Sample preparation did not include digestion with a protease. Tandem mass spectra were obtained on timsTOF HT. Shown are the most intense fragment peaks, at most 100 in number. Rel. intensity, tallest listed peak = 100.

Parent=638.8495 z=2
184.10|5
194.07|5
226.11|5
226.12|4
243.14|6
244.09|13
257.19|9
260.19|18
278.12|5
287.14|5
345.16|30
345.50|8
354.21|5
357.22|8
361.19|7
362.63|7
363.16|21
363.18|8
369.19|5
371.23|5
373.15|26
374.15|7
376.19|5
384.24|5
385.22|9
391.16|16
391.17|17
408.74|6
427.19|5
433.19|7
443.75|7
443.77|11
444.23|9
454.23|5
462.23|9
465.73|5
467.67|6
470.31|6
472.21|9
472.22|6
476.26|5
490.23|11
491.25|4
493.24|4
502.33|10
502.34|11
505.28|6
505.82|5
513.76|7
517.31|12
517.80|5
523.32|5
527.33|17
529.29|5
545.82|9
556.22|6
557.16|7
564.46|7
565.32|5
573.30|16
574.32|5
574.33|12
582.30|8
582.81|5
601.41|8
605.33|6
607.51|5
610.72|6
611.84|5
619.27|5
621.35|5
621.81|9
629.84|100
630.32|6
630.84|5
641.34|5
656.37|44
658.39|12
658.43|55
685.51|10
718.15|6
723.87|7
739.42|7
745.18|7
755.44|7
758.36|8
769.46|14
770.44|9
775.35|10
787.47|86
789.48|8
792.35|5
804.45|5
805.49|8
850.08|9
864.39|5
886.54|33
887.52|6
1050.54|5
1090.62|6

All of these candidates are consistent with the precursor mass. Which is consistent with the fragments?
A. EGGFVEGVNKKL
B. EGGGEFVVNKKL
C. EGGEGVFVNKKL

A
Matched b and y ions per candidate: 17 for A, 10 for B and 10 for C.

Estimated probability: 0.99
Interpreted peaks: 244.09 = b3+; 260.19 = y2+; 361.19 = int. GGFV; 373.15 = b4-H2O+; 391.16 = b4+; 443.77 = y8++; 462.23 = a5+; 470.31 = int. VNKK; 472.22 = b5-H2O+; 490.23 = b5+; 502.33 = y4+; 517.31 = y9++; 545.82 = y10++; 565.32 = y11-H2O++; 573.30 = b11++; 574.33 = y11++; 601.41 = y5+; 619.27 = b6+; 629.84 = prec-H2O++; 658.43 = y6+; 769.46 = y7-H2O+; 770.44 = y7-NH3+; 775.35 = b8+; 787.47 = y7+; 886.54 = y8+; 1090.62 = y10+